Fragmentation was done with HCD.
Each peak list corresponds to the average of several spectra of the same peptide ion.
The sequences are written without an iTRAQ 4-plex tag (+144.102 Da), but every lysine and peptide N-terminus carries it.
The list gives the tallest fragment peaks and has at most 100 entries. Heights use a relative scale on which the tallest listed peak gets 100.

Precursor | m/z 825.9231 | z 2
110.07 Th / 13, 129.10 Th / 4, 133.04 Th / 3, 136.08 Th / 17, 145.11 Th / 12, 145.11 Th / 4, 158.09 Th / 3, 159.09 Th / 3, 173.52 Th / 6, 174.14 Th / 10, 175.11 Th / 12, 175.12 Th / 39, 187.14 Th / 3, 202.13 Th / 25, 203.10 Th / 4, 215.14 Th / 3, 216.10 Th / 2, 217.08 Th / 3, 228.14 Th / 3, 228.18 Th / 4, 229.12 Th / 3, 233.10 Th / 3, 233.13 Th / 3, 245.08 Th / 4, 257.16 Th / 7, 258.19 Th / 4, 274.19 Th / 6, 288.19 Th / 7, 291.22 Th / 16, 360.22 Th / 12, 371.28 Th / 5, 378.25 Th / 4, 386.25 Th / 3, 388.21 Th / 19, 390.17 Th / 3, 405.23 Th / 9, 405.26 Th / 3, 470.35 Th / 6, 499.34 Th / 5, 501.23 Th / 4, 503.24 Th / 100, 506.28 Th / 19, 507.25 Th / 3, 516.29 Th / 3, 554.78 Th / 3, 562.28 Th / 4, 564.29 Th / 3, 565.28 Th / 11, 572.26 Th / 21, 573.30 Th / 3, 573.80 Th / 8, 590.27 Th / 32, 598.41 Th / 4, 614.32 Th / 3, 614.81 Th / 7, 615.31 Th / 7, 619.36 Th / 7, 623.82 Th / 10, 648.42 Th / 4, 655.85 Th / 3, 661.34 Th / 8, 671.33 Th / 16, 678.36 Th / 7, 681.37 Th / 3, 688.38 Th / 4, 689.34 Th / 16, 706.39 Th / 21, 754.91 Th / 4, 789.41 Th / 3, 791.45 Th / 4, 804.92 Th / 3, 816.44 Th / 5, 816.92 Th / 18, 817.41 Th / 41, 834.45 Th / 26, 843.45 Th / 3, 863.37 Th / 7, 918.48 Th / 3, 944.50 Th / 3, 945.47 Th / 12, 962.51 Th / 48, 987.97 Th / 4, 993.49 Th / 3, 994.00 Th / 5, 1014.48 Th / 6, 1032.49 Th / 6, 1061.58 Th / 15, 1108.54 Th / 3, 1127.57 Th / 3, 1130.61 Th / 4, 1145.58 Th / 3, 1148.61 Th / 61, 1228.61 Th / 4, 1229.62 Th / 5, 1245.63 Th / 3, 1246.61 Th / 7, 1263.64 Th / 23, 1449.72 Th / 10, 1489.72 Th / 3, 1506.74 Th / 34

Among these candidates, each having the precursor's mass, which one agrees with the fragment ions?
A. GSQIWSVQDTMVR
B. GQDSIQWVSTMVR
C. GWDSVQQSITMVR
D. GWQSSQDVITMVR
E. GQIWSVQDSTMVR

Answer: C (GWDSVQQSITMVR).

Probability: 0.99
Peak annotations:
145.11 → cleaved tag
158.09 → y1-NH3
159.09 → Imm-W
174.14 → a1
175.12 → y1
187.14 → IT-CO internal
202.13 → b1
215.14 → IT internal
216.10 → QS internal
228.14 → VQ internal
233.10 → TM internal
257.16 → y2-NH3
274.19 → y2
360.22 → a2
388.21 → b2
405.23 → y3
503.24 → b3
506.28 → y4
562.28 → a4
572.26 → b4-H2O
590.27 → b4
619.36 → y5
661.34 → a5
671.33 → b5-H2O
688.38 → y6-H2O
689.34 → b5
706.39 → y6
816.44 → y7-H2O
816.92 → precursor-H2O++
834.45 → y7
944.50 → y8-H2O
945.47 → b7
962.51 → y8
1014.48 → b8-H2O
1032.49 → b8
1061.58 → y9
1127.57 → b9-H2O
1130.61 → y10-H2O
1145.58 → b9
1148.61 → y10
1228.61 → b10-H2O
1229.62 → b10-H2O M+1
1245.63 → y11-H2O
1246.61 → b10
1263.64 → y11
1449.72 → y12